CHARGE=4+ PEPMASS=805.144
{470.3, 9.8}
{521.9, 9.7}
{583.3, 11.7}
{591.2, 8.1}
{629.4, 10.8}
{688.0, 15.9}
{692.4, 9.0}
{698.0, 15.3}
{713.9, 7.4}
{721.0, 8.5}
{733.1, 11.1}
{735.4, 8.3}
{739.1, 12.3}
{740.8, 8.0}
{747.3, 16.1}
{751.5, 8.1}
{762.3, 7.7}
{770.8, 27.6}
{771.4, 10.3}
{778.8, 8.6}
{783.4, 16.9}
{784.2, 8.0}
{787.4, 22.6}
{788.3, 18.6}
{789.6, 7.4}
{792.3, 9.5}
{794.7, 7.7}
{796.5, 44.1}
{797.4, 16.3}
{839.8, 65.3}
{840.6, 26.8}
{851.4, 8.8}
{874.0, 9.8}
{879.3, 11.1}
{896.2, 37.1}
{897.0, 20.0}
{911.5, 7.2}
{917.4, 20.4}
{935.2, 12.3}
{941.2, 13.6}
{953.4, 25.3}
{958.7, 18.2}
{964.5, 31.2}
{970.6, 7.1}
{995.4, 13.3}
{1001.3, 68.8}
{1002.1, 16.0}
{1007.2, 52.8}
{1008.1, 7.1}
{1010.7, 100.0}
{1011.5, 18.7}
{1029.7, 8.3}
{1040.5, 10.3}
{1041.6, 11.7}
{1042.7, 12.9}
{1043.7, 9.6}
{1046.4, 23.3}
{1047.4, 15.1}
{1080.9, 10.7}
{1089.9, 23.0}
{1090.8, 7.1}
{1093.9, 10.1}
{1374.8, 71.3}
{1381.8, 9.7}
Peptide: AQQAAIKEEASANNLSDTSQEAQ[Deamidated]EVQEAKK
Confidence: 40%
Could also be: AQQAAIKEEASANNLSDTSQEAQEVQ[Deamidated]EAKK, probability 35%; AQQAAIKEEASANNLSDTSQ[Deamidated]EAQEVQEAKK, probability 15%
Protein: Uncharacterized protein (NWMN_1631, A0A0H3KH29); Taxon: Staphylococcus aureus; Precursor neutral mass: 3216.547 Da
Fragment ions (first sequence):
{470.3, 9.8} <b5>
{521.9, 9.7} <none>
{583.3, 11.7} <b6>
{591.2, 8.1} <none>
{629.4, 10.8} <none>
{688.0, 15.9} <none>
{692.4, 9.0} <none>
{698.0, 15.3} <none>
{713.9, 7.4} <b14^2>
{721.0, 8.5} <none>
{733.1, 11.1} <none>
{735.4, 8.3} <none>
{739.1, 12.3} <y13^2>
{740.8, 8.0} <none>
{747.3, 16.1} <none>
{751.5, 8.1} <none>
{762.3, 7.7} <none>
{770.8, 27.6} <b15^2>
{771.4, 10.3} <none>
{778.8, 8.6} <none>
{783.4, 16.9} <none>
{784.2, 8.0} <none>
{787.4, 22.6} <none>
{788.3, 18.6} <none>
{789.6, 7.4} <none>
{792.3, 9.5} <none>
{794.7, 7.7} <none>
{796.5, 44.1} <y14^2>
{797.4, 16.3} <none>
{839.8, 65.3} <y15^2>
{840.6, 26.8} <none>
{851.4, 8.8} <none>
{874.0, 9.8} <none>
{879.3, 11.1} <y24^3>
{896.2, 37.1} <y16^2>
{897.0, 20.0} <none>
{911.5, 7.2} <none>
{917.4, 20.4} <none>
{935.2, 12.3} <none>
{941.2, 13.6} <none>
{953.4, 25.3} <y17^2>
{958.7, 18.2} <none>
{964.5, 31.2} <y27^3>
{970.6, 7.1} <none>
{995.4, 13.3} <none>
{1001.3, 68.8} <none>
{1002.1, 16.0} <none>
{1007.2, 52.8} <y28^3>
{1008.1, 7.1} <none>
{1010.7, 100.0} <y18^2>
{1011.5, 18.7} <none>
{1029.7, 8.3} <b20^2>
{1040.5, 10.3} <b10>
{1041.6, 11.7} <none>
{1042.7, 12.9} <none>
{1043.7, 9.6} <none>
{1046.4, 23.3} <y19^2>
{1047.4, 15.1} <none>
{1080.9, 10.7} <none>
{1089.9, 23.0} <y20^2>
{1090.8, 7.1} <none>
{1093.9, 10.1} <b21^2>
{1374.8, 71.3} <y25^2>
{1381.8, 9.7} <none>

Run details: Sample: Staphylococcus aureus subsp. aureus str. Newman. Sample details: strain: Newman; material: cells; medium: chemically defined medium without methionine; treatment: methionine addition after methionine deprivation; dose: 10 mM methionine; time: 60 min after methionine addition; method: Orbitrap Elite, label-free. Peptides were produced with trypsin as the protease. Fragmentation used: CID. Fragments were measured at unit resolution, so match them within 0.5 m/z.